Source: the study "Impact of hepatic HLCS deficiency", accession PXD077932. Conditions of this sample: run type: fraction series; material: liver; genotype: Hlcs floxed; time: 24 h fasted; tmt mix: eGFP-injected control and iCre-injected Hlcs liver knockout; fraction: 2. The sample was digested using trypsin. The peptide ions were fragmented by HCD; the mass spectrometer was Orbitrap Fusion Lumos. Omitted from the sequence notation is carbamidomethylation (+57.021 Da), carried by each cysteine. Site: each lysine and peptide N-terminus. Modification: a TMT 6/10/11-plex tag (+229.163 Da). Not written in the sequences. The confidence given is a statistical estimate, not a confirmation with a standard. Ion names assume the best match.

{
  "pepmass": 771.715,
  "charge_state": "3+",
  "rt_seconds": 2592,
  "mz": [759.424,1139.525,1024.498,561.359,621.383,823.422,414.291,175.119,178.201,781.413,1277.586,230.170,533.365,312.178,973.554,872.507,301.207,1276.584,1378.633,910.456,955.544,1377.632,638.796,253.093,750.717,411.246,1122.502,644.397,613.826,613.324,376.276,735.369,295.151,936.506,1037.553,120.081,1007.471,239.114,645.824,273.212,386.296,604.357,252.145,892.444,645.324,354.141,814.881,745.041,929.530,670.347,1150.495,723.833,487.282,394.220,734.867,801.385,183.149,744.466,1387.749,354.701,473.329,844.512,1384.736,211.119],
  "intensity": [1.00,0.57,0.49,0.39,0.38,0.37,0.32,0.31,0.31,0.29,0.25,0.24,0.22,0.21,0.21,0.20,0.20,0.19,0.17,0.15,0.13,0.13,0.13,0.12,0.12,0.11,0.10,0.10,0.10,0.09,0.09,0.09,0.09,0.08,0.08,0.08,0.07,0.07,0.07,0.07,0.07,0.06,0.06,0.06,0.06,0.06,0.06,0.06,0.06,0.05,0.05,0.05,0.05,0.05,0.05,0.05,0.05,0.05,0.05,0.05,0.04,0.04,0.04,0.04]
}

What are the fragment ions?
120.081: imm F | 175.119: y1 | 211.119: int. TH-CO | 230.170: cleaved tag | 239.114: int. TH | 253.093: int. HD | 273.212: a1 | 295.151: y2-NH3 | 301.207: b1 | 312.178: y2 | 354.141: int. THD | 386.296: a2 | 394.220: y3-NH3 | 411.246: y3 | 414.291: b2 | 533.365: a3 | 561.359: b3 | 604.357: y5-NH3 | 621.383: y5 | 638.796: y10++ | 644.397: b4-CH4SO | 645.324: b9++ | 645.824: b9++ M+1 | 759.424: b5-CH4SO | 781.413: y6 | 823.422: b5 | 872.507: b6-CH4SO | 892.444: y7-H2O | 910.456: y7 | 936.506: b6 | 973.554: b7-CH4SO | 1007.471: y8-NH3 | 1024.498: y8 | 1037.553: b7 | 1122.502: y9-NH3 | 1139.525: y9 | 1276.584: y10 | 1277.586: y10 M+1 | 1377.632: y11 | 1378.633: y11 M+1

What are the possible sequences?
ALFM[Oxidation]DITHDNECPIVHR (prob. 99%)